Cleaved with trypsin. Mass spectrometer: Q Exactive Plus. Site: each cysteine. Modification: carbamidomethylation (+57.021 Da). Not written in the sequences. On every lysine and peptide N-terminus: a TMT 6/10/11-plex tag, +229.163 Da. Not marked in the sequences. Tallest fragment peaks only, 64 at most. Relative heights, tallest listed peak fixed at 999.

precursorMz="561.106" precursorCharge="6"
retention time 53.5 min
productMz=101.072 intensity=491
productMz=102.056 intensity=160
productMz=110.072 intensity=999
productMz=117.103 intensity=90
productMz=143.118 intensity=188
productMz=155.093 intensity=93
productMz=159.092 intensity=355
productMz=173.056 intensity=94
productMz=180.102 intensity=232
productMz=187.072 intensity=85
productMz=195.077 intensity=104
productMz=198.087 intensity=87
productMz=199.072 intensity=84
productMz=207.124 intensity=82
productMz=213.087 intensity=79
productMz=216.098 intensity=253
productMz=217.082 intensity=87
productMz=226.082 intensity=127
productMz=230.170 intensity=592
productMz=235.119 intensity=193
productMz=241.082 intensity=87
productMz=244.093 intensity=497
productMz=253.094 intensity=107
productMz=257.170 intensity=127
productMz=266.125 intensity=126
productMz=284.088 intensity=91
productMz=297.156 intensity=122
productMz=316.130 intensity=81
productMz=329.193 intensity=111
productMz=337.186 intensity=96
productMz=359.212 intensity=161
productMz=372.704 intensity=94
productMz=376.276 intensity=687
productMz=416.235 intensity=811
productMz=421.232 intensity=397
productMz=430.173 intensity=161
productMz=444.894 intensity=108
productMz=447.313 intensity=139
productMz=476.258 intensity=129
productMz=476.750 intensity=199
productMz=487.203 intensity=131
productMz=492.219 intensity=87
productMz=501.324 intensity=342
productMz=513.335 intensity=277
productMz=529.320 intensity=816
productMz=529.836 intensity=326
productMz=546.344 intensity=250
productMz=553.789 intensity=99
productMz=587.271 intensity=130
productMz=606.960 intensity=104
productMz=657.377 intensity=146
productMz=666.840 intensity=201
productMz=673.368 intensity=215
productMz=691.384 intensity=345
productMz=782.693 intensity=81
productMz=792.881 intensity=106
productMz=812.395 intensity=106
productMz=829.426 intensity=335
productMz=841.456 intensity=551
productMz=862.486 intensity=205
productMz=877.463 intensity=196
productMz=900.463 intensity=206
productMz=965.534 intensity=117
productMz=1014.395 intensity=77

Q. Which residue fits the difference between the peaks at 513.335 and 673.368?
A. The spacing of 160.033 matches cysteine (C) with carbamidomethylation, whose residue mass is 160.031.

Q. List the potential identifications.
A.
* EGLQGDAVQETDAPHHDPEHQPACHK - almost certain, 99%

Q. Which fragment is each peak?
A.
Imm-Q 101.072
Imm-E 102.056
Imm-H 110.072
int GD 173.056
int DA 187.072
int TD-H2O 199.072
int PH-CO 207.124
int DP 213.087
int TD 217.082
cleaved tag 230.170
int PH 235.119
int GDA 244.093
int HD 253.094
y2++ 257.170
int HQ 266.125
int QPA 297.156
y3++ 337.186
b1+ 359.212
y4++ 372.704
y1+ 376.276
b2+ 416.235
y5++ 421.232
y9+++ 444.894
y6-NH3++ 476.750
int PHHD 487.203
int PEHQ 492.219
a3+ 501.324
y2+ 513.335
b3+ 529.320
y7++ 553.789
y13+++ 606.960
b4+ 657.377
y9++ 666.840
y3+ 673.368
y11++ 792.881
b6-NH3+ 812.395
b6+ 829.426
y5+ 841.456
b7+ 900.463

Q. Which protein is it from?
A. Serpin family A member 1 (SERPINA1, A0A8P0SPL0), residues 25 to 50 (not unique: other genes encoding it, 1).

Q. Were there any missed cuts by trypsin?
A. No, none.

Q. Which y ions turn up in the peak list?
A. y1, y2, y3, y4, y5, y7, y9, y11 and y13.